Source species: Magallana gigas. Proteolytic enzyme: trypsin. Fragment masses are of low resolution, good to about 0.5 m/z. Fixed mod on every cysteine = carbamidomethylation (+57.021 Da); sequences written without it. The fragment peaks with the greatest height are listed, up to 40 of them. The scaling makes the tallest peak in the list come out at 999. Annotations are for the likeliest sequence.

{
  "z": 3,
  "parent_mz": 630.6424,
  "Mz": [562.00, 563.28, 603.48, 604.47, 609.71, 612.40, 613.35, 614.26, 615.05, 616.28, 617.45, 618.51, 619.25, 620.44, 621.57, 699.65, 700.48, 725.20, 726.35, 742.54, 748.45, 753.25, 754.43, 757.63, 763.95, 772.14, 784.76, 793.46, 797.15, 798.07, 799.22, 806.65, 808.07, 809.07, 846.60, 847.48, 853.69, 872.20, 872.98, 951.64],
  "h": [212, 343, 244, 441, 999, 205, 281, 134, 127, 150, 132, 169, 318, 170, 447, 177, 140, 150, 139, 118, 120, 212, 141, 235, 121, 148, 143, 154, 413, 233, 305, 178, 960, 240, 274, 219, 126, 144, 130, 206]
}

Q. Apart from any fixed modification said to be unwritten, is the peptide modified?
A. Yes, record oxidation on M1.

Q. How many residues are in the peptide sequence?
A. Peptide length = 15 residues.

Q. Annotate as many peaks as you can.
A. y9^2+ 562.00 | b10-H2O^2+ 604.47 | b10^2+ 613.35 | b12^2+ 742.54 | y12^2+ 757.63 | y6 793.46 | b13^2+ 799.22 | y13^2+ 808.07

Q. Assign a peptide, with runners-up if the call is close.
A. M(+15.99)KTDFEETVKEELFK
Match confidence: confident